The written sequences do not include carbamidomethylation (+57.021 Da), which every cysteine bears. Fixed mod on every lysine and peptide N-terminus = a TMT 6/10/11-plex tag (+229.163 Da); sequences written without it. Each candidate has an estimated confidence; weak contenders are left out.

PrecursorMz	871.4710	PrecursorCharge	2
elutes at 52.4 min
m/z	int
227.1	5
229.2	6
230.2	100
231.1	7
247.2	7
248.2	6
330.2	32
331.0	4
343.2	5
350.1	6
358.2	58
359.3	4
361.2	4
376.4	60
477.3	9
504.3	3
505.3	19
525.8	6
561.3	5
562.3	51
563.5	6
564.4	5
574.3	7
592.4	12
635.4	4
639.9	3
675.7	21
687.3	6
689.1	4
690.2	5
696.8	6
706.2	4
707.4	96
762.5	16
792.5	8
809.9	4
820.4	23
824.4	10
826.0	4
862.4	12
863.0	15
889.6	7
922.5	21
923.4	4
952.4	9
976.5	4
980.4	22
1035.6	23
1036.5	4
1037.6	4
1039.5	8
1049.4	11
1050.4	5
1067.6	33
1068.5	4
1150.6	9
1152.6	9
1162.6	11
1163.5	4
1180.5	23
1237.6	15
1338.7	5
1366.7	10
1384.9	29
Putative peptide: QFSDICSLWK 0.99
Mods: only the fixed ones; Formula: C74[13C]8H126N16[15N]2O21S; Theoretical neutral mass: 1740.9275 Da; Precursor mass error: -0.0 ppm; Bond coverage: 9 of 9; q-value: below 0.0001; Protein's organism: Mus musculus; Neutral mass: 1740.927 Da
Peak annotations:
330.2,a1
358.2,b1
376.4,y1
477.3,a2
505.3,b2
562.3,y2
574.3,b3-H2O
592.4,b3
690.2,b4-NH3
707.4,b4
762.5,y4
792.5,a5
820.4,b5
862.4,precursor-H2O++
922.5,y5
923.4,y5 M+1
952.4,a6
980.4,b6
1035.6,y6
1036.5,y6 M+1
1039.5,a7
1049.4,b7-H2O
1067.6,b7
1068.5,b7 M+1
1150.6,y7
1152.6,a8
1162.6,b8-H2O
1180.5,b8
1237.6,y8
1338.7,a9
1366.7,b9
1384.9,y9

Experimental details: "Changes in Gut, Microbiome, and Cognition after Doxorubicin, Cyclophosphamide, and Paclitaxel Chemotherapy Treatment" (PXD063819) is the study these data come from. The origin of the sample is Mus musculus. Mice were treated with chemotherapy (doxorubicin, cyclophosphamide and paclitaxel) to relate intestinal inflammation, gut microbiome changes and cognitive changes. Proteins were quantified in one TMT multiplex combining treated and control samples, split into basic-pH super-fractions. Enzymatic digestion was performed using trypsin. Source instrument: Orbitrap Eclipse. Fragment m/z values are accurate only to about 0.5.